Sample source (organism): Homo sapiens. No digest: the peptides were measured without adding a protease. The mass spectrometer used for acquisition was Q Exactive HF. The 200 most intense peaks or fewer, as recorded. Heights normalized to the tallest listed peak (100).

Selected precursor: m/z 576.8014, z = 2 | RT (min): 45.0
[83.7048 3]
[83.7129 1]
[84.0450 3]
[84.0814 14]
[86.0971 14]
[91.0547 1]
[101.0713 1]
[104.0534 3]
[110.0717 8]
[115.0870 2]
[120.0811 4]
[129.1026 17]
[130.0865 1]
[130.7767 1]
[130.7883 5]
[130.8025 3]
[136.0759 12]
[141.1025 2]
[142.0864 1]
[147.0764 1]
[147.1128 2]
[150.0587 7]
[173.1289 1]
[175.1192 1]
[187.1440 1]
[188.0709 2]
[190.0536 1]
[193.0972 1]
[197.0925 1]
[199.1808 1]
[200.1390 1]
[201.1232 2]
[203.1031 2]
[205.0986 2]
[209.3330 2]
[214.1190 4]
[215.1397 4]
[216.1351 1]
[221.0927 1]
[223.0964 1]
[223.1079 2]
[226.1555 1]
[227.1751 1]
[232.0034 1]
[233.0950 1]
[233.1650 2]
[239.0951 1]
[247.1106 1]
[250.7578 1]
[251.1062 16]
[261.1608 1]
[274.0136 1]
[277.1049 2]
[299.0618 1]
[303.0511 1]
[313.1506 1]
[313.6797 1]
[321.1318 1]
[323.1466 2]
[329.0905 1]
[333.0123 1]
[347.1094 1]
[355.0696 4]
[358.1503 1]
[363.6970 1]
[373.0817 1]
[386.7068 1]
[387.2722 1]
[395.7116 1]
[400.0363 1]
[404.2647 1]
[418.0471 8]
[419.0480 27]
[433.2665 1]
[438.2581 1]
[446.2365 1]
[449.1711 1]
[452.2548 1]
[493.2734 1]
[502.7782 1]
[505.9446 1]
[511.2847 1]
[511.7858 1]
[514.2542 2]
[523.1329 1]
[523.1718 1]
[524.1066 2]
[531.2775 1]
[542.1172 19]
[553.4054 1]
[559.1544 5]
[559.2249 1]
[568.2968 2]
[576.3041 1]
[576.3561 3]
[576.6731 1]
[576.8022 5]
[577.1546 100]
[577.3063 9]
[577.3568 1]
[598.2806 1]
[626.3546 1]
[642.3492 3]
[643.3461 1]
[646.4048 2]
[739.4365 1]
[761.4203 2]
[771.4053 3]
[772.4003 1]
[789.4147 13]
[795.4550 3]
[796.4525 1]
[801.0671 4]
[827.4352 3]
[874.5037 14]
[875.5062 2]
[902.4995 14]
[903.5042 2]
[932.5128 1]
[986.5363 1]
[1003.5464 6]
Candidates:
* YGHRKFITM - 99%
Modified residues: none
Molecular formula: C53H81N15O12S
Calculated mass: 1151.5910 Da
Bonds covered: 7 of 8
Protein match: Monoacylglycerol lipase ABHD2 (ABHD2, P08910)
Residues whose order the peaks leave open: Y1-G2
Ions assigned: {"84.0814": "imm K-NH3", "86.0971": "imm L/I", "104.0534": "imm M", "110.0717": "imm H", "120.0811": "imm F", "136.0759": "imm Y", "150.0587": "y1", "193.0972": "a2", "221.0927": "b2", "233.0950": "y2-H2O", "251.1062": "y2", "358.1503": "b3", "493.2734": "b8-H2O²⁺", "514.2542": "b4", "576.8022": "precursor²⁺", "642.3492": "b5", "761.4203": "a6", "771.4053": "b6-H2O", "789.4147": "b6", "795.4550": "y6", "796.4525": "y6 isotope", "874.5037": "a7", "875.5062": "a7 isotope", "902.4995": "b7", "903.5042": "b7 isotope", "932.5128": "y7", "1003.5464": "b8"}